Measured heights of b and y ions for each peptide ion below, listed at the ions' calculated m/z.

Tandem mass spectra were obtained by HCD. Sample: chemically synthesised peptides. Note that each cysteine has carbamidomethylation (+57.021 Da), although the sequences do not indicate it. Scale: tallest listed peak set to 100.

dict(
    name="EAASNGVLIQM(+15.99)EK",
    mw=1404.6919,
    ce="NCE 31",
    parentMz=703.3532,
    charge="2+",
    peaks=[(147.113, 5, "y1+"), (201.087, 40, "b2+"), (272.124, 17, "b3+"), (276.155, 5, "y2+"), (423.191, 34, "y3+"), (473.199, 2, "b5+"), (524.279, 2, "y9++"), (530.221, 4, "b6+"), (551.249, 50, "y4+"), (567.795, 1, "y10++"), (603.313, 1, "y11++"), (629.289, 5, "b7+"), (664.333, 58, "y5+"), (742.373, 3, "b8+"), (777.417, 100, "y6+"), (855.457, 1, "b9+"), (876.486, 17, "y7+"), (933.507, 43, "y8+"), (1047.550, 21, "y9+"), (1134.582, 20, "y10+"), (1205.620, 9, "y11+")]
)

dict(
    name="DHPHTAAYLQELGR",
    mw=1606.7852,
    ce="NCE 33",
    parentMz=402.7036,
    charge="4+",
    peaks=[(173.116, 4, "y3++"), (175.119, 41, "y1+"), (232.140, 88, "y2+"), (244.106, 2, "b4++"), (253.093, 28, "b2+"), (294.630, 21, "b5++"), (330.148, 55, "b6++"), (336.163, 5, "b9+++"), (345.224, 100, "y3+"), (350.146, 3, "b3+"), (365.667, 96, "b7++"), (447.199, 27, "b8++"), (474.267, 91, "y4+"), (487.205, 11, "b4+"), (503.741, 3, "b9++"), (561.301, 1, "y10++"), (588.253, 6, "b5+"), (602.326, 12, "y5+"), (659.290, 18, "b6+"), (730.327, 95, "b7+"), (893.390, 36, "b8+"), (1006.474, 3, "b9+")]
)

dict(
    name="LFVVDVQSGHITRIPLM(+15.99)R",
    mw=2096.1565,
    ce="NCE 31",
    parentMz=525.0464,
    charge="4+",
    peaks=[(175.119, 10, "y1+"), (261.160, 79, "b2+"), (339.208, 3, "y8+++"), (360.228, 10, "b3+"), (432.912, 3, "y11+++"), (451.766, 33, "y7++"), (475.598, 8, "y12+++"), (508.308, 4, "y8++"), (508.621, 21, "y13+++"), (532.291, 4, "y4+"), (546.963, 37, "y14+++"), (574.324, 9, "b5+"), (576.837, 6, "y9++"), (579.986, 70, "y15+++"), (605.348, 22, "y10++"), (613.009, 30, "y16+++"), (648.864, 56, "y11++"), (712.893, 68, "y12++"), (762.427, 32, "y13++"), (819.941, 100, "y14++"), (869.475, 35, "y15++")]
)

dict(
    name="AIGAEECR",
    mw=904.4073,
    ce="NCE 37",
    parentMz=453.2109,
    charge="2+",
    peaks=[(175.119, 69, "y1+"), (185.128, 15, "b2+"), (335.150, 21, "y2+"), (464.192, 8, "y3+"), (593.235, 7, "y4+"), (664.272, 8, "y5+"), (721.293, 100, "y6+")]
)

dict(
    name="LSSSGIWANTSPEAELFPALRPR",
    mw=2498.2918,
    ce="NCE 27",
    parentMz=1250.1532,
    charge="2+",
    peaks=[(175.119, 30, "y1+"), (272.172, 76, "y2+"), (709.447, 50, "y6+"), (802.409, 18, "b8+"), (849.452, 24, "y15++"), (969.599, 69, "y8+"), (978.010, 37, "y17++"), (1017.500, 30, "b10+"), (1063.063, 24, "y19++"), (1106.579, 21, "y20++"), (1150.095, 27, "y21++"), (1169.679, 100, "y10+"), (1330.627, 47, "b13+"), (1395.774, 42, "y12+"), (1482.806, 17, "y13+"), (1530.707, 21, "b15+")]
)